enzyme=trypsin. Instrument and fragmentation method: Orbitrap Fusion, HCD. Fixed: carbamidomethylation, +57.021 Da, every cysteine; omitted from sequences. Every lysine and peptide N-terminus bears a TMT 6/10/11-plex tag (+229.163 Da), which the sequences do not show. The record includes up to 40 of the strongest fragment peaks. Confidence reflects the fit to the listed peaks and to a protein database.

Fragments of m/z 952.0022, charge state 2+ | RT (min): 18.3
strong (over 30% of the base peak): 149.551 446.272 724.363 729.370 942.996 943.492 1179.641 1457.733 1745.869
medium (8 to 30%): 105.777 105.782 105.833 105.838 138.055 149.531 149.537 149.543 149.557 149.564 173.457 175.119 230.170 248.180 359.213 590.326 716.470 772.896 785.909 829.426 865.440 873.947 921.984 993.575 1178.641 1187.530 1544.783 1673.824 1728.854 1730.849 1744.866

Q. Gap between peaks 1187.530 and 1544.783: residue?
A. The difference is 357.253, which corresponds to lysine (K) with a TMT 6/10/11-plex tag, residue mass 357.258.

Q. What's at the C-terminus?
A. R (arginine).

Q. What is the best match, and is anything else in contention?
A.
1. EKYNADYDLSAR [99%]

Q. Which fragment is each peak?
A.
446.272,y4
724.363,y6
1179.641,b6
1457.733,b8
943.492,precursor-NH3²⁺
942.996,precursor-H2O²⁺
729.370,b8²⁺
175.119,y1
230.170,intact tag
772.896,y11²⁺
785.909,b9²⁺
590.326,b6²⁺
716.470,b2
829.426,b10²⁺
993.575,b4
359.213,b1
1187.530,y10
1544.783,y11